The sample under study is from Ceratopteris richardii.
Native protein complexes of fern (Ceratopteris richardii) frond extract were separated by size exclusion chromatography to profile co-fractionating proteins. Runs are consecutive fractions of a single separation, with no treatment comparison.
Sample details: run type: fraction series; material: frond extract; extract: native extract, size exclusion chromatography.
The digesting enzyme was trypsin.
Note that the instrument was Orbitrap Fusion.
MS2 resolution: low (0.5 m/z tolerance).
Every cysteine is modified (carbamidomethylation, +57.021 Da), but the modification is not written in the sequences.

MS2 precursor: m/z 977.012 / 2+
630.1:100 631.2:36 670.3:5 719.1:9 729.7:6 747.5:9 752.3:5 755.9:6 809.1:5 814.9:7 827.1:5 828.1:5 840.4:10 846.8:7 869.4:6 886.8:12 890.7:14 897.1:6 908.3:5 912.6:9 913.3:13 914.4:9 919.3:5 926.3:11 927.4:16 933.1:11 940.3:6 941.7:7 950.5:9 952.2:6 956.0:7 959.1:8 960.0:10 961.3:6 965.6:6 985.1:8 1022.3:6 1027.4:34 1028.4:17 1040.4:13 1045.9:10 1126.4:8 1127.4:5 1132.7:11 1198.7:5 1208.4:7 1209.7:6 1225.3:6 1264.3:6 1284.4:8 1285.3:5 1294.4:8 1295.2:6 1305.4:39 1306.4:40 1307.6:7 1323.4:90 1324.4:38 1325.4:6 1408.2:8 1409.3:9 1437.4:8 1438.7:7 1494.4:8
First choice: EVDIVISAVGGPSVPEQEK
Reliability: fairly high
Modified residues: none
Calculated mass: 1952.0102 Da
Intensity explained: 47%
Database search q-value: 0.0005
Protein match: NmrA-like domain-containing protein (KP509_04G042100, A0A8T2USD5)
Position in protein: 136-154
Protein's organism: Ceratopteris richardii
Explained peaks: 630.1 = y5, 1323.4 = b14, 1324.4 = b14 13C, 631.2 = y5 13C, 1027.4 = y10, 1028.4 = y10 13C, 1040.4 = b11, 913.3 = y8, 926.3 = b9, 914.4 = y8 13C, 912.6 = y18++, 1126.4 = y11, 1127.4 = y11 13C, 908.3 = b9-H2O